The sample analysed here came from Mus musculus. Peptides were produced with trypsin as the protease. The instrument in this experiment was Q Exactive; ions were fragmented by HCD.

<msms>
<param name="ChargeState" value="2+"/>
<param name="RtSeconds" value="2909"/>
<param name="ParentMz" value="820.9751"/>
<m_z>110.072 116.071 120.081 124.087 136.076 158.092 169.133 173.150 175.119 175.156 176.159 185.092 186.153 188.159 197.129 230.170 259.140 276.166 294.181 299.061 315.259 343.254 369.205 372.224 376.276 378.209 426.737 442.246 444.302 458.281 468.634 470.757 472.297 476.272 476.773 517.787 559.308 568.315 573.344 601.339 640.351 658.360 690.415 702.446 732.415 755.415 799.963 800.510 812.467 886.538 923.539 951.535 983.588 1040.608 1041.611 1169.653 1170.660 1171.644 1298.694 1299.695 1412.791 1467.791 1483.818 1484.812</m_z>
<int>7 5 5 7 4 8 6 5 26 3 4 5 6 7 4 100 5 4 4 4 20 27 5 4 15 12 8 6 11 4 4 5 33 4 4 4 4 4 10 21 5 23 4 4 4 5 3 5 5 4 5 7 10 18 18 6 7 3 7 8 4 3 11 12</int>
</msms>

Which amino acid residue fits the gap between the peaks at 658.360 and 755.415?
Here the gap is 97.055, a match for proline (P) with its residue mass of 97.053.

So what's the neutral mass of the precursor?
By the relation M = (m/z − 1.00728) × 2, M is 1639.936 Da.

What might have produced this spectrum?
[TMT6plex]-LEEGPPVTTVLTR, 99%

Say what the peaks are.
158.092 -> y1-NH3; 169.133 -> internal PV-CO; 175.119 -> y1; 197.129 -> internal PV; 230.170 -> intact tag; 259.140 -> y2-NH3; 276.166 -> y2; 294.181 -> internal PPV; 315.259 -> a1; 343.254 -> b1; 372.224 -> y3-NH3; 444.302 -> a2; 472.297 -> b2; 573.344 -> a3; 601.339 -> b3; 640.351 -> b4-H2O; 658.360 -> b4; 690.415 -> y6; 755.415 -> b5; 812.467 -> p-NH3++; 886.538 -> y8; 923.539 -> a7; 951.535 -> b7; 983.588 -> y9; 1040.608 -> y10; 1041.611 -> y10 isotope; 1169.653 -> y11; 1170.660 -> y11 isotope; 1298.694 -> y12; 1299.695 -> y12 isotope

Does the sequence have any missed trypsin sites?
None present.

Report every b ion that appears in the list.
b1, b2, b3, b4, b5 and b7.

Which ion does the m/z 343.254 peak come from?
For m/z 343.254, the assignment is b1: the first residue (L), charge 1+.

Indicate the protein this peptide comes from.
Pyruvate dehydrogenase E1 component subunit alpha, somatic form, mitochondrial (Pdha1, P35486), residues 46 to 58.